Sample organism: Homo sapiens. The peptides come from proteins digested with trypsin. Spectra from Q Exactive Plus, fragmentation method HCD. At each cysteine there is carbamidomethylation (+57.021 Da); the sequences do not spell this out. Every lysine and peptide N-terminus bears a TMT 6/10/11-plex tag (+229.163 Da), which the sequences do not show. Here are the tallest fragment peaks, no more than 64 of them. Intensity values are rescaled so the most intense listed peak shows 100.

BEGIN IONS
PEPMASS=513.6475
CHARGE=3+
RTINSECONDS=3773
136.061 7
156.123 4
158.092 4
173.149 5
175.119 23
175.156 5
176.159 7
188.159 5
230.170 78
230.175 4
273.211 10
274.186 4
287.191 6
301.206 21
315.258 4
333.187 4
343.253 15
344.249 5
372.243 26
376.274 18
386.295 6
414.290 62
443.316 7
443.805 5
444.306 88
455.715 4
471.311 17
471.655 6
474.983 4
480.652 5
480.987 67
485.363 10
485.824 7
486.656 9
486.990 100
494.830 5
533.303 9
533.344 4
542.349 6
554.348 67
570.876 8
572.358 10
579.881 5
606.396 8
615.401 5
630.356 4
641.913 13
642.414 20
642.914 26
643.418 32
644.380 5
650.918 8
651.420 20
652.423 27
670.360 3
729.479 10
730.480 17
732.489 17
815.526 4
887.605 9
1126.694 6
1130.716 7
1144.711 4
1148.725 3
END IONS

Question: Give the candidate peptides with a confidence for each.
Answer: AAVT[Phospho]PGKK
Certainty: 99%

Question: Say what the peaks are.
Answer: 376.274 -> y1, 887.605 -> y4, 444.306 -> y4²⁺, 301.206 -> b1, 372.243 -> b2, 471.311 -> b3, 485.824 -> y5-H3PO4²⁺, 570.876 -> y7-H3PO4²⁺, 554.348 -> b4-H3PO4, 533.344 -> b7-H3PO4²⁺, 273.211 -> a1, 344.249 -> a2, 443.316 -> a3, 480.987 -> prec-H3PO4³⁺, 230.170 -> cleaved tag

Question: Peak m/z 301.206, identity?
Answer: Identity of m/z 301.206: b1 - the first residue (A), charge 1+.